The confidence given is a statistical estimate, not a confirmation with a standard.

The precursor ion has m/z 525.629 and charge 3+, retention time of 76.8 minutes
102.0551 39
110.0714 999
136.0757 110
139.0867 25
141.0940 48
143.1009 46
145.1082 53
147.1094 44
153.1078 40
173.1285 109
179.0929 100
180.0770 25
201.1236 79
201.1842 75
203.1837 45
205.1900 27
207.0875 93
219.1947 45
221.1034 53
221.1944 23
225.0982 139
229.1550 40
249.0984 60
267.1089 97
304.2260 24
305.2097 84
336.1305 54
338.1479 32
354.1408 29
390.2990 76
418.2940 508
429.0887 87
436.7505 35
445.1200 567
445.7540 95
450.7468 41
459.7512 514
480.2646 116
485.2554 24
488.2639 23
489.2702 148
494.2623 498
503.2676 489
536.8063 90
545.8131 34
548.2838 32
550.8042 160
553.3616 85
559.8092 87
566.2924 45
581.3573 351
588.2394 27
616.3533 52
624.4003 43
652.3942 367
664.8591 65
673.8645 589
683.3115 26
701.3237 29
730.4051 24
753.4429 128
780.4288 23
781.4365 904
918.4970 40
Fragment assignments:
229.1550 y2
418.2940 b1
581.3573 b2
652.3942 b3
781.4365 b4
918.4970 b5
459.7512 b5++
503.2676 b6++
559.8092 b7++
616.3533 b8++
673.8645 b9++
730.4051 b10++
450.7468 b5-H2O++
494.2623 b6-H2O++
550.8042 b7-H2O++
664.8591 b9-H2O++
390.2990 a1
553.3616 a2
624.4003 a3
753.4429 a4
173.1285 internal SL-CO
201.1236 internal SL
207.0875 internal HS-H2O
225.0982 internal HS
249.0984 internal EH-H2O
267.1089 internal EH
336.1305 internal EHS-H2O
338.1479 internal AEH
354.1408 internal EHS
102.0551 immonium E
110.0714 immonium H
136.0757 immonium Y
305.2097 intact tag
Proposed peptide: [iTRAQ8plex]-LYAEHSLLDLP, probability 0.99
PTMs: an iTRAQ 8-plex tag on the N-terminus | Molecular formula: C66[13C]7H115N16[15N]O21 | Bonds covered: 10 of 10 | Protein match: Ceramide-1-phosphate transfer protein (Cptp, Q5XIS2)

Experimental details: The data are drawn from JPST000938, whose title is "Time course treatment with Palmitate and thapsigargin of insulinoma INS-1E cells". The sample analysed here came from Rattus rattus. Experimental condition: material: INS-1E insulinoma cells; strain: INS-1E. Proteolysis: trypsin. MS/MS on LTQ Orbitrap Velos, fragmentation by HCD.